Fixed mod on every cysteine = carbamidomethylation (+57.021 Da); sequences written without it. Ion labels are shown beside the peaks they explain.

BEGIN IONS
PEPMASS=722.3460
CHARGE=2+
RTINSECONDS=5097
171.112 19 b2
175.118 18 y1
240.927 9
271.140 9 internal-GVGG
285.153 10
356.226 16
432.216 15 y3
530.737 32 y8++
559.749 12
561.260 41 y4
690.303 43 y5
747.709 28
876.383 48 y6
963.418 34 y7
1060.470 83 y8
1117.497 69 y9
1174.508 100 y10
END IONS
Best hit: LGVGGPSWEEQER
Confidence in the match: 99%
Mods: none
Chemical formula: C62H94N18O22
Mass error: -1.1 ppm
Intensity explained: 87%
Precursor neutral mass: 1442.677 Da
Order not fixed by the main ion series: L1-G2, Q11-E12

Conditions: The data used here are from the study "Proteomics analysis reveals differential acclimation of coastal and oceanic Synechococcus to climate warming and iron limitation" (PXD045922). Sample details: organism: Synechococcus sp; material: cells; medium: Aquil synthetic seawater. Protein digestion was performed with trypsin. Instrument = Q Exactive.